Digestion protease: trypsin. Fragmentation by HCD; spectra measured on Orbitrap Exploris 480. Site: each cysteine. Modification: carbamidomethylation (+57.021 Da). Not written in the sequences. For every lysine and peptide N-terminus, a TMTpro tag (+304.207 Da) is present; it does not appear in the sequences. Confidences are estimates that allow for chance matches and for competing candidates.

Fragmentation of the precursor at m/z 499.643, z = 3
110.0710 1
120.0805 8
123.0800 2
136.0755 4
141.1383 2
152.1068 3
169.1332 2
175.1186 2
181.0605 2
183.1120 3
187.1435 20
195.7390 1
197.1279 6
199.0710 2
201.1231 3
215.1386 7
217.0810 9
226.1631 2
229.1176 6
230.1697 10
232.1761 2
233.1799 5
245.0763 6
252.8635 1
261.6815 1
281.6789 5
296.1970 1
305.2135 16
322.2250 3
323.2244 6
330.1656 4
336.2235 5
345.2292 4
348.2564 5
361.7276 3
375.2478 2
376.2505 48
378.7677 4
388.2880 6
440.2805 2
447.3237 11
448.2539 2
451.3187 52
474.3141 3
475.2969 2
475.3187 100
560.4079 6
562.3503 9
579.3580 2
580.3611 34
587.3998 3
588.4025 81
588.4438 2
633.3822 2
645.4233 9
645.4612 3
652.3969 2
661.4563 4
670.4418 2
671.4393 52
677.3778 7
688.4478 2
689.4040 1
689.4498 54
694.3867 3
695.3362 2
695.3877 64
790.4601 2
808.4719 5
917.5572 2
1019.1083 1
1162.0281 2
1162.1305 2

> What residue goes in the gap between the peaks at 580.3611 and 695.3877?
Gap: 115.0266 | Match: aspartate (D) | Residue mass: 115.0269

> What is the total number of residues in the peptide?
8 residues.

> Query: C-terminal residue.
The residue is lysine (K).

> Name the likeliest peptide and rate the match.
AVLTIDEK, probability 99%

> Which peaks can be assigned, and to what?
{"187.1435": "internal-LT-28", "197.1279": "internal-LT-18", "201.1231": "internal-ID-28", "215.1386": "internal-LT", "217.0810": "internal-DE-28", "226.1631": "y1^2", "229.1176": "internal-ID", "245.0763": "internal-DE", "281.6789": "y2-18^2", "305.2135": "cleaved tag", "330.1656": "internal-TID", "348.2564": "a1", "376.2505": "b1", "447.3237": "a2", "451.3187": "y1", "475.3187": "b2", "560.4079": "a3", "562.3503": "y2-18", "580.3611": "y2", "588.4025": "b3", "661.4563": "a4", "671.4393": "b4-18", "677.3778": "y3-18", "689.4498": "b4", "695.3877": "y3", "790.4601": "y4-18", "808.4719": "y4", "917.5572": "b6"}

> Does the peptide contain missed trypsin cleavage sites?
Zero missed sites.

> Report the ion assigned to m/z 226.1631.
You are looking at y1^2 at m/z 226.1631, which corresponds to the last residue (K), charge 2+.

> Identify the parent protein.
Alpha-1-antitrypsin (SERPINA1, P01009), residues 360 to 367; number of other genes with the same peptide: 1.